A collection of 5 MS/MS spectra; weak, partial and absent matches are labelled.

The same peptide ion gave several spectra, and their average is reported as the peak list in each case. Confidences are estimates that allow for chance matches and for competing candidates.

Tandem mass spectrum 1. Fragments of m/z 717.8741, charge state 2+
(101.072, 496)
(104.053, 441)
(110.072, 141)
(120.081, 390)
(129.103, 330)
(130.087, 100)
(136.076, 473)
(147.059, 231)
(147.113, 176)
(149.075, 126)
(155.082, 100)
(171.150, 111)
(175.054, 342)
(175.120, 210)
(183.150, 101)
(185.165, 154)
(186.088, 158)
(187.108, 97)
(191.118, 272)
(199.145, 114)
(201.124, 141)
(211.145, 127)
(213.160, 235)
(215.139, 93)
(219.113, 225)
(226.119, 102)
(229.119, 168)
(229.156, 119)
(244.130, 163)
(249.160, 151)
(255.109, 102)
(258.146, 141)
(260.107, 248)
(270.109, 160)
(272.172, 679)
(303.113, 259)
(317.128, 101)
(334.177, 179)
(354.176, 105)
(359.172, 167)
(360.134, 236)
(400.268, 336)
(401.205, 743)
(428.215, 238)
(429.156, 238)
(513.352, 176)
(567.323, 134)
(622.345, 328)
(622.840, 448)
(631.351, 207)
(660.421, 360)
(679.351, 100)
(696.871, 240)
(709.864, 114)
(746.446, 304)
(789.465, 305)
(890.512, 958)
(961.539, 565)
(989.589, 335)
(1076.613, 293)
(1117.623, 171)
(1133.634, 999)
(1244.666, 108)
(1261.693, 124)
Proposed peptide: [Acetyl]-MQGSVTEFLKPR [high, 99%]
Calculated monoisotopic mass: 1433.7337 Da
Share of listed intensity explained: 49%
Backbone bonds with an ion: 11 of 11
Fragment ions:
(101.072, 496) = Imm-Q
(104.053, 441) = Imm-M
(110.072, 141) = unassigned
(120.081, 390) = Imm-F
(129.103, 330) = unassigned
(130.087, 100) = unassigned
(136.076, 473) = unassigned
(147.059, 231) = unassigned
(147.113, 176) = unassigned
(149.075, 126) = unassigned
(155.082, 100) = unassigned
(171.150, 111) = unassigned
(175.054, 342) = unassigned
(175.120, 210) = y1
(183.150, 101) = unassigned
(185.165, 154) = unassigned
(186.088, 158) = int(QG)
(187.108, 97) = int(SV)
(191.118, 272) = unassigned
(199.145, 114) = unassigned
(201.124, 141) = int(VT)
(211.145, 127) = unassigned
(213.160, 235) = unassigned
(215.139, 93) = unassigned
(219.113, 225) = unassigned
(226.119, 102) = int(GSV-18)
(229.119, 168) = unassigned
(229.156, 119) = unassigned
(244.130, 163) = int(GSV)
(249.160, 151) = unassigned
(255.109, 102) = unassigned
(258.146, 141) = unassigned
(260.107, 248) = unassigned
(270.109, 160) = unassigned
(272.172, 679) = y2
(303.113, 259) = unassigned
(317.128, 101) = unassigned
(334.177, 179) = unassigned
(354.176, 105) = unassigned
(359.172, 167) = unassigned
(360.134, 236) = unassigned
(400.268, 336) = y3
(401.205, 743) = unassigned
(428.215, 238) = unassigned
(429.156, 238) = unassigned
(513.352, 176) = y4
(567.323, 134) = y10^2+
(622.345, 328) = y11-18^2+
(622.840, 448) = y11-17^2+
(631.351, 207) = y11^2+
(660.421, 360) = y5
(679.351, 100) = unassigned
(696.871, 240) = unassigned
(709.864, 114) = unassigned
(746.446, 304) = unassigned
(789.465, 305) = y6
(890.512, 958) = y7
(961.539, 565) = unassigned
(989.589, 335) = y8
(1076.613, 293) = y9
(1117.623, 171) = unassigned
(1133.634, 999) = y10
(1244.666, 108) = y11-17
(1261.693, 124) = y11

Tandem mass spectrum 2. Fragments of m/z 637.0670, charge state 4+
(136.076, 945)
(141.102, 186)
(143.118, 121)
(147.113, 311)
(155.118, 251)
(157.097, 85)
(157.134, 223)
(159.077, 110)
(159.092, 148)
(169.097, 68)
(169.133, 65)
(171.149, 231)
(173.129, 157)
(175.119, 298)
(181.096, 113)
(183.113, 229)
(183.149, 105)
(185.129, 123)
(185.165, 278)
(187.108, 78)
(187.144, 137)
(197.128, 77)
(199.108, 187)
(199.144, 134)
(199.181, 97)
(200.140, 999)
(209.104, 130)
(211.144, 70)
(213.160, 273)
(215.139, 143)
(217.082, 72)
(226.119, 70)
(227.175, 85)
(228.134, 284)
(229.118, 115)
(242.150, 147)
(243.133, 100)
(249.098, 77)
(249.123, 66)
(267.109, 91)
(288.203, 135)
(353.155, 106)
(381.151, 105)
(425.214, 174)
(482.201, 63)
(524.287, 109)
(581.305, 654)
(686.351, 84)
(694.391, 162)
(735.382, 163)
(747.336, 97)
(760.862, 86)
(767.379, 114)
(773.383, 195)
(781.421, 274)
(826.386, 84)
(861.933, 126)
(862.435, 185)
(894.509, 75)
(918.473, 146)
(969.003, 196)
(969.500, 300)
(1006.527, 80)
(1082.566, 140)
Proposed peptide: N[Deamidated]IGDAHTIGTRPDNGMLSLGVSYR [medium, 65%]; alternatively NIGDAHTIGTRPDN[Deamidated]GMLSLGVSYR [very low, 35%]
Same sequence; the site is what is uncertain.
Fragment ions (top candidate):
(136.076, 945) = Imm-Y
(141.102, 186) = unassigned
(143.118, 121) = unassigned
(147.113, 311) = unassigned
(155.118, 251) = unassigned
(157.097, 85) = unassigned
(157.134, 223) = unassigned
(159.077, 110) = unassigned
(159.092, 148) = unassigned
(169.097, 68) = unassigned
(169.133, 65) = unassigned
(171.149, 231) = unassigned
(173.129, 157) = unassigned
(175.119, 298) = y1
(181.096, 113) = unassigned
(183.113, 229) = unassigned
(183.149, 105) = unassigned
(185.129, 123) = unassigned
(185.165, 278) = unassigned
(187.108, 78) = unassigned
(187.144, 137) = unassigned
(197.128, 77) = unassigned
(199.108, 187) = unassigned
(199.144, 134) = unassigned
(199.181, 97) = unassigned
(200.140, 999) = unassigned
(209.104, 130) = unassigned
(211.144, 70) = unassigned
(213.160, 273) = unassigned
(215.139, 143) = unassigned
(217.082, 72) = unassigned
(226.119, 70) = unassigned
(227.175, 85) = unassigned
(228.134, 284) = unassigned
(229.118, 115) = b2
(242.150, 147) = unassigned
(243.133, 100) = unassigned
(249.098, 77) = unassigned
(249.123, 66) = unassigned
(267.109, 91) = unassigned
(288.203, 135) = unassigned
(353.155, 106) = unassigned
(381.151, 105) = int(GDAH)
(425.214, 174) = y3
(482.201, 63) = unassigned
(524.287, 109) = y4
(581.305, 654) = y5
(686.351, 84) = unassigned
(694.391, 162) = y6
(735.382, 163) = unassigned
(747.336, 97) = unassigned
(760.862, 86) = b15^2+
(767.379, 114) = unassigned
(773.383, 195) = unassigned
(781.421, 274) = y7
(826.386, 84) = b16^2+
(861.933, 126) = y16^2+
(862.435, 185) = y16^2+ isotope
(894.509, 75) = y8
(918.473, 146) = y17^2+
(969.003, 196) = y18^2+
(969.500, 300) = y18^2+ isotope
(1006.527, 80) = unassigned
(1082.566, 140) = y10

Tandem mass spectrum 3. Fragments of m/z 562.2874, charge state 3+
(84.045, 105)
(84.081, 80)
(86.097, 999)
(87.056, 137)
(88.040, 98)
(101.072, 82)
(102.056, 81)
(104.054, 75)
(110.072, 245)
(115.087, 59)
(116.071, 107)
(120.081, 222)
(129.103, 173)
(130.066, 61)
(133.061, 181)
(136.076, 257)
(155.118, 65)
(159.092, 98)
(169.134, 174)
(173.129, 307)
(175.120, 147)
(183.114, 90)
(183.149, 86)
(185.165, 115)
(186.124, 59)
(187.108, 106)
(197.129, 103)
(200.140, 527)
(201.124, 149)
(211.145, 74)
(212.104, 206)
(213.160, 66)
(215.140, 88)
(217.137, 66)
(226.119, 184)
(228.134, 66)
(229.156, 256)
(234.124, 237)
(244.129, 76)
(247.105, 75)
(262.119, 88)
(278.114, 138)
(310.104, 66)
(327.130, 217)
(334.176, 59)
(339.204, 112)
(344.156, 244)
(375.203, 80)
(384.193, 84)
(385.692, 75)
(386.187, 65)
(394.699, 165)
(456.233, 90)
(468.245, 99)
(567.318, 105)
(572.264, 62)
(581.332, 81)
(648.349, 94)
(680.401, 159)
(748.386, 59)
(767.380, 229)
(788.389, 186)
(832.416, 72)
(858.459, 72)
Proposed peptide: NFILMGLEPEHQTR [fairly high, 90%]
Calculated monoisotopic mass: 1683.8403 Da
Share of listed intensity explained: 31%
Backbone bonds with an ion: 4 of 13
Fragment ions:
(84.045, 105) = Imm-E-18
(84.081, 80) = unassigned
(86.097, 999) = Imm-L/I
(87.056, 137) = a1
(88.040, 98) = unassigned
(101.072, 82) = Imm-Q
(102.056, 81) = Imm-E
(104.054, 75) = Imm-M
(110.072, 245) = Imm-H
(115.087, 59) = unassigned
(116.071, 107) = unassigned
(120.081, 222) = Imm-F
(129.103, 173) = unassigned
(130.066, 61) = unassigned
(133.061, 181) = unassigned
(136.076, 257) = unassigned
(155.118, 65) = unassigned
(159.092, 98) = unassigned
(169.134, 174) = unassigned
(173.129, 307) = unassigned
(175.120, 147) = y1
(183.114, 90) = unassigned
(183.149, 86) = unassigned
(185.165, 115) = unassigned
(186.124, 59) = unassigned
(187.108, 106) = unassigned
(197.129, 103) = unassigned
(200.140, 527) = unassigned
(201.124, 149) = unassigned
(211.145, 74) = unassigned
(212.104, 206) = unassigned
(213.160, 66) = unassigned
(215.140, 88) = unassigned
(217.137, 66) = unassigned
(226.119, 184) = unassigned
(228.134, 66) = unassigned
(229.156, 256) = unassigned
(234.124, 237) = a2
(244.129, 76) = unassigned
(247.105, 75) = unassigned
(262.119, 88) = b2
(278.114, 138) = unassigned
(310.104, 66) = unassigned
(327.130, 217) = unassigned
(334.176, 59) = unassigned
(339.204, 112) = unassigned
(344.156, 244) = unassigned
(375.203, 80) = b3
(384.193, 84) = y6^2+
(385.692, 75) = unassigned
(386.187, 65) = unassigned
(394.699, 165) = unassigned
(456.233, 90) = unassigned
(468.245, 99) = unassigned
(567.318, 105) = unassigned
(572.264, 62) = unassigned
(581.332, 81) = unassigned
(648.349, 94) = unassigned
(680.401, 159) = unassigned
(748.386, 59) = unassigned
(767.380, 229) = y6
(788.389, 186) = unassigned
(832.416, 72) = unassigned
(858.459, 72) = unassigned

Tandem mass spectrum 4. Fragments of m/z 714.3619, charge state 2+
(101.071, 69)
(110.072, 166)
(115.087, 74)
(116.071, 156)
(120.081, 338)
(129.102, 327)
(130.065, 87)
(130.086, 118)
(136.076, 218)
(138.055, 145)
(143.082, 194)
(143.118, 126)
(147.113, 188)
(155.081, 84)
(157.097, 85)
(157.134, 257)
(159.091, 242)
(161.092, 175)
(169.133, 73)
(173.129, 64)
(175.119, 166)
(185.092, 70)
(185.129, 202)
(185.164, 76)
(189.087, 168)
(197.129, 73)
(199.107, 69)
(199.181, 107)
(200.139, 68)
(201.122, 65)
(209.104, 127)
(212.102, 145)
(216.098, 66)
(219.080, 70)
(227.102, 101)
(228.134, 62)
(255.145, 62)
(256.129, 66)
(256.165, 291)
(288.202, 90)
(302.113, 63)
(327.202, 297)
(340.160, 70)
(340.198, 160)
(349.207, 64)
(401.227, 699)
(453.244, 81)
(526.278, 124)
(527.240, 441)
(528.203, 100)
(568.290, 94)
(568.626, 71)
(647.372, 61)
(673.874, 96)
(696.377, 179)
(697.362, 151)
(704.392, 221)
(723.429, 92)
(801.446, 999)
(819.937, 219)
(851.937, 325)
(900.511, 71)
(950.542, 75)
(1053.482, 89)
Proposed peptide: PEWDVPGGQLTTK [high, 99%]
Calculated monoisotopic mass: 1426.7092 Da
Share of listed intensity explained: 36%
Backbone bonds with an ion: 7 of 12
Fragment ions:
(101.071, 69) = Imm-Q
(110.072, 166) = unassigned
(115.087, 74) = unassigned
(116.071, 156) = unassigned
(120.081, 338) = unassigned
(129.102, 327) = y1-18
(130.065, 87) = unassigned
(130.086, 118) = y1-17
(136.076, 218) = unassigned
(138.055, 145) = unassigned
(143.082, 194) = unassigned
(143.118, 126) = unassigned
(147.113, 188) = y1
(155.081, 84) = unassigned
(157.097, 85) = unassigned
(157.134, 257) = unassigned
(159.091, 242) = Imm-W
(161.092, 175) = unassigned
(169.133, 73) = unassigned
(173.129, 64) = unassigned
(175.119, 166) = unassigned
(185.092, 70) = unassigned
(185.129, 202) = unassigned
(185.164, 76) = unassigned
(189.087, 168) = unassigned
(197.129, 73) = unassigned
(199.107, 69) = a2
(199.181, 107) = unassigned
(200.139, 68) = unassigned
(201.122, 65) = unassigned
(209.104, 127) = unassigned
(212.102, 145) = int(PGG)
(216.098, 66) = unassigned
(219.080, 70) = unassigned
(227.102, 101) = b2
(228.134, 62) = unassigned
(255.145, 62) = unassigned
(256.129, 66) = unassigned
(256.165, 291) = unassigned
(288.202, 90) = unassigned
(302.113, 63) = unassigned
(327.202, 297) = unassigned
(340.160, 70) = int(PGGQ)
(340.198, 160) = unassigned
(349.207, 64) = y3
(401.227, 699) = y8^2+
(453.244, 81) = int(PGGQL)
(526.278, 124) = unassigned
(527.240, 441) = unassigned
(528.203, 100) = b4
(568.290, 94) = unassigned
(568.626, 71) = unassigned
(647.372, 61) = y6
(673.874, 96) = unassigned
(696.377, 179) = unassigned
(697.362, 151) = unassigned
(704.392, 221) = y7
(723.429, 92) = unassigned
(801.446, 999) = y8
(819.937, 219) = unassigned
(851.937, 325) = unassigned
(900.511, 71) = y9
(950.542, 75) = unassigned
(1053.482, 89) = unassigned

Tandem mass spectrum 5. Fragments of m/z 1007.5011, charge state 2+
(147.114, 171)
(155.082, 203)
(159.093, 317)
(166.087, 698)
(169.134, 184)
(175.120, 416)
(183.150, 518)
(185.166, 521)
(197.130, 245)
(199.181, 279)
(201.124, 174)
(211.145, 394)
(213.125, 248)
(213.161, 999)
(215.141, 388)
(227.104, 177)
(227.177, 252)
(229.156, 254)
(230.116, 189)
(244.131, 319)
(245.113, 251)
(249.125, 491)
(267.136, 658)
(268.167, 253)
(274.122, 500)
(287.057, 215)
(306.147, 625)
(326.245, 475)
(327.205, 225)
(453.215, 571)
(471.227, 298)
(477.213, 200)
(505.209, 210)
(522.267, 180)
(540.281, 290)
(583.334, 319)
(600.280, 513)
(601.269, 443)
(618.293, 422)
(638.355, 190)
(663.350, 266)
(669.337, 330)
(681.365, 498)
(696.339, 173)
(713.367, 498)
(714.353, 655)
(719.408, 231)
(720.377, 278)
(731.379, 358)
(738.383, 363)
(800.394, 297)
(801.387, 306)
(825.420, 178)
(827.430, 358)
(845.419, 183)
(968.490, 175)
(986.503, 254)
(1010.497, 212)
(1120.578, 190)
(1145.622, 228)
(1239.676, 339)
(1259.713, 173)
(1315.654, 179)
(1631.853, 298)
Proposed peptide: NTGMTLLSSVGGASGPLFGTF [high, 99%]
Calculated monoisotopic mass: 2012.9877 Da
Share of listed intensity explained: 59%
Backbone bonds with an ion: 10 of 20
Fragment ions:
(147.114, 171) = unassigned
(155.082, 203) = int(GP)
(159.093, 317) = unassigned
(166.087, 698) = y1
(169.134, 184) = unassigned
(175.120, 416) = unassigned
(183.150, 518) = int(PL-28)
(185.166, 521) = unassigned
(197.130, 245) = int(TL-18)
(199.181, 279) = int(LL-28)
(201.124, 174) = int(LS)
(211.145, 394) = int(PL)
(213.125, 248) = unassigned
(213.161, 999) = unassigned
(215.141, 388) = int(TL)
(227.104, 177) = unassigned
(227.177, 252) = int(LL)
(229.156, 254) = unassigned
(230.116, 189) = unassigned
(244.131, 319) = int(SVG)
(245.113, 251) = unassigned
(249.125, 491) = y2-18
(267.136, 658) = y2
(268.167, 253) = int(GPL)
(274.122, 500) = unassigned
(287.057, 215) = unassigned
(306.147, 625) = y3-18
(326.245, 475) = unassigned
(327.205, 225) = unassigned
(453.215, 571) = y4-18
(471.227, 298) = y4
(477.213, 200) = a5
(505.209, 210) = b5
(522.267, 180) = unassigned
(540.281, 290) = unassigned
(583.334, 319) = unassigned
(600.280, 513) = b6-18
(601.269, 443) = b6-17
(618.293, 422) = b6
(638.355, 190) = unassigned
(663.350, 266) = y6-18
(669.337, 330) = unassigned
(681.365, 498) = y6
(696.339, 173) = unassigned
(713.367, 498) = b7-18
(714.353, 655) = b7-17
(719.408, 231) = unassigned
(720.377, 278) = y7-18
(731.379, 358) = b7
(738.383, 363) = y7
(800.394, 297) = b8-18
(801.387, 306) = b8-17
(825.420, 178) = y8
(827.430, 358) = unassigned
(845.419, 183) = unassigned
(968.490, 175) = unassigned
(986.503, 254) = b10-18
(1010.497, 212) = y11
(1120.578, 190) = unassigned
(1145.622, 228) = unassigned
(1239.676, 339) = unassigned
(1259.713, 173) = unassigned
(1315.654, 179) = b15-18
(1631.853, 298) = unassigned

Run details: The sample originates from Escherichia coli. Ions fragmented via HCD.